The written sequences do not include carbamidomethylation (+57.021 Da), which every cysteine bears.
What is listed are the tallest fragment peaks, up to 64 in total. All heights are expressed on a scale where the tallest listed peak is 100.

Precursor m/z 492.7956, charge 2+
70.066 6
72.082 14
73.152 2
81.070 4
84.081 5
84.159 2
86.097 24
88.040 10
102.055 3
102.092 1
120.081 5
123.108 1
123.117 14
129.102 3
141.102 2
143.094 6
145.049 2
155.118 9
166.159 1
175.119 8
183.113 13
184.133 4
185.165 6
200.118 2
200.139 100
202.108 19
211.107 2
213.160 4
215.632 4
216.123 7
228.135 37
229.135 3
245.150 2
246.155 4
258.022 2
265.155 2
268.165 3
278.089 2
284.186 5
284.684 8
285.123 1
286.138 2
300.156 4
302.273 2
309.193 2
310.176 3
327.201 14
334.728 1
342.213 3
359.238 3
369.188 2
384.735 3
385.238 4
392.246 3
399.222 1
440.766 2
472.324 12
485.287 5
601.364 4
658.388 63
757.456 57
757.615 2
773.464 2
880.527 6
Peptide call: NLVGEIIAR (confidence 99%)
Modifications: none
Molecular formula: C43H77N13O13
Explained intensity: 67%
Backbone bonds with an ion: 7 of 8
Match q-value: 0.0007
From protein: nucleoside-diphosphate kinase (Esi_0039_0135, D7G016)
Precursor neutral mass: 983.577 Da
Fragment annotation: V immonium at 72.082; L/I immonium at 86.097; E immonium at 102.055; y(1) at 175.119; internal LV-CO at 185.165; a(2) at 200.139; b(2)-NH3 at 211.107; internal LV at 213.160; b(2) at 228.135; y(2) at 246.155; internal VGE at 286.138; internal GEI at 300.156; b(3)-H2O at 309.193; b(3)-NH3 at 310.176; b(3) at 327.201; y(3)-NH3 at 342.213; y(3) at 359.238; internal LVGE at 399.222; y(4) at 472.324; y(5) at 601.364; y(6) at 658.388; y(7) at 757.456

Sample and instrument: The sample derives from Ectocarpus siliculosus. Conditions of this sample: strain: Ec32; material: histones from isolated nuclei; extract: acid-extracted histones, SDS-PAGE gel band, protease digest. The proteins had been digested by trypsin. Instrument = Q Exactive HF-X; fragmentation = HCD.